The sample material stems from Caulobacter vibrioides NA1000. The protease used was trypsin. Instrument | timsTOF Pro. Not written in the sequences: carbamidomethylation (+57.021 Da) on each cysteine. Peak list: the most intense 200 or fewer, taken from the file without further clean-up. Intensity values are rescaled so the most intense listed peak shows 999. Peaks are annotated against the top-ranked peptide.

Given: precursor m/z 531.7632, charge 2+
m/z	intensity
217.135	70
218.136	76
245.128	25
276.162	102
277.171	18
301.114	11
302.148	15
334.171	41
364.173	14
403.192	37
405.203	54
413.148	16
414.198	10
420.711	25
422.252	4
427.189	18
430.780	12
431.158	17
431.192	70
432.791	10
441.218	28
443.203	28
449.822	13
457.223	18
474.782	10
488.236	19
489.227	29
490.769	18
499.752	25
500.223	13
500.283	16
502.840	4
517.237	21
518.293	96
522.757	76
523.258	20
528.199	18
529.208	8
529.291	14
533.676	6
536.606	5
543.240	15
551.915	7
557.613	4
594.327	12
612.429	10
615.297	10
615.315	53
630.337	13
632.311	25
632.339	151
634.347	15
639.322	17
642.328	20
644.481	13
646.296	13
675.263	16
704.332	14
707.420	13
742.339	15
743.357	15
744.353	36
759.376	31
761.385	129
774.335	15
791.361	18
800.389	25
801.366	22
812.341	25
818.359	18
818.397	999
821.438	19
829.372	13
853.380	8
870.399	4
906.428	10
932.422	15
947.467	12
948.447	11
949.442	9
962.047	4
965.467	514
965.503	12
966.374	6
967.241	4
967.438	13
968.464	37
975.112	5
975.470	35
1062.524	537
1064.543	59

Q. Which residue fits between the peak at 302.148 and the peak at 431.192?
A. The residue mass of glutamate (E) is 129.043, which matches the gap of 129.044.

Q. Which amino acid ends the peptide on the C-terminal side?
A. Arginine (R).

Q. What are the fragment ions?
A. 276.162 = y2 +TR, 405.203 = y3 +E, 518.293 = y4 +L, 632.339 = y5 +N, 761.385 = y6 +E, 818.397 = y7 +G, 965.467 = y8 +F, 245.128 = b2 +PF, 302.148 = b3 +G, 431.192 = b4 +E, 500.283 = y4-18, 615.315 = y5-17, 743.357 = y6-18, 744.353 = y6-17, 800.389 = y7-18, 801.366 = y7-17, 947.467 = y8-18, 948.447 = y8-17, 528.199 = b5-17, 870.399 = b8-18, 217.135 = a2, 522.757 = parent-18(2+), 1062.524 = parent, 301.114 = int. GEN, 414.198 = int. GENL, 523.258 = parent-18(2+) isotope, 529.208 = b5-17 isotope, 949.442 = y8-17 isotope

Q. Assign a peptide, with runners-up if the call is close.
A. PFGENLETR [99%]

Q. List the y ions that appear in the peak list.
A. y2, y3, y4, y5, y6, y7 and y8.

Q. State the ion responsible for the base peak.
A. The peak at m/z 818.397 is y7: the last 7 residues (GENLETR), charge 1+.